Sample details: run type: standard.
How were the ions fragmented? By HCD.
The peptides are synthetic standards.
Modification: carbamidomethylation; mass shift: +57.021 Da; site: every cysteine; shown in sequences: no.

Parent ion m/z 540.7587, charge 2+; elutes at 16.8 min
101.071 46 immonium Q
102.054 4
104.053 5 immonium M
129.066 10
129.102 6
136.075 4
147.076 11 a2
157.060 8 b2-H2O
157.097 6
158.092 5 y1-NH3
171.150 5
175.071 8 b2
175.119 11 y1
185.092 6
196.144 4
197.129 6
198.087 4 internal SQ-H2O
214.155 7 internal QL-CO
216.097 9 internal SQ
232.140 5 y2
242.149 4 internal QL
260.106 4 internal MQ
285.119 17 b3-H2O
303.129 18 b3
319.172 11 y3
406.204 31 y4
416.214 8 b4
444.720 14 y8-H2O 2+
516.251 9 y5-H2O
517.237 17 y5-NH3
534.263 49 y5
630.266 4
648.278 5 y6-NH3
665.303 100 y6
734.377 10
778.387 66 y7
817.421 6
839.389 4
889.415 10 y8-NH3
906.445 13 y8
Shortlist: {"SSQLMQSSGR": 0.99}
Chemical formula: C41H73N15O17S
Calculated mass: 1079.5030 Da
Cleavages seen: 8 of 9
Order not shown by the fragments: none